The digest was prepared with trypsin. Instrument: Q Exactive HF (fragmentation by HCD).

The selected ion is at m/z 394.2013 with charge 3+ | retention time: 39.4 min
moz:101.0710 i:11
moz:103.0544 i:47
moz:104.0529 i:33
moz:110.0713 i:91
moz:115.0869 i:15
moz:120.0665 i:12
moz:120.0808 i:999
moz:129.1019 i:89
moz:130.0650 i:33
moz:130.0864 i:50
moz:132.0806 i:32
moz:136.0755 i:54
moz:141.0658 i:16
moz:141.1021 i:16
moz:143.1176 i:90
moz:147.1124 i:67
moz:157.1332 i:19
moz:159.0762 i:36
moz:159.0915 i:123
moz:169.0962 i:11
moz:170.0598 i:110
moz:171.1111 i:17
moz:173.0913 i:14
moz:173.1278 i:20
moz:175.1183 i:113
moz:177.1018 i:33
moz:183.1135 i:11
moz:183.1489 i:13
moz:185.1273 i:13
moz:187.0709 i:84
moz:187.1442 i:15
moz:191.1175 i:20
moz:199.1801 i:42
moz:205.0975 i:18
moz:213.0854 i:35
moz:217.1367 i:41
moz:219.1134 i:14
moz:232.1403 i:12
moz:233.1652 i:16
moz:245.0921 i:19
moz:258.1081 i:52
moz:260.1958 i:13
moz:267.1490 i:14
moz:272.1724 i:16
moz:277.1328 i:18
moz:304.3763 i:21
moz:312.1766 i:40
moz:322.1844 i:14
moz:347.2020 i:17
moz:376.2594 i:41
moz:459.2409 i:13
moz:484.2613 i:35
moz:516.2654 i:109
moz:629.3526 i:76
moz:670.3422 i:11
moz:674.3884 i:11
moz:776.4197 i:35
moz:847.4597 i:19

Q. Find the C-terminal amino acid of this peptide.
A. That is arginine (R).

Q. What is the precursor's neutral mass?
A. Multiplying (m/z − 1.00728) by 3 gives a neutral mass of 1179.582 Da.

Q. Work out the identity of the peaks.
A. 175.1183 = y1; 322.1844 = y2; 459.2409 = y3; 516.2654 = y4; 629.3526 = y5; 776.4197 = y6; 847.4597 = y7; 205.0975 = b2; 177.1018 = a2; 143.1176 = LG-CO internal; 159.0762 = GE-CO internal; 171.1111 = LG internal; 187.0709 = GE internal; 191.1175 = AF-CO internal; 219.1134 = AF internal; 258.1081 = GEA internal; 110.0713 = imm. H; 120.0808 = imm. F

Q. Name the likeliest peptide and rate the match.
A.
1. FGEAFLGHFR (confidence 99%)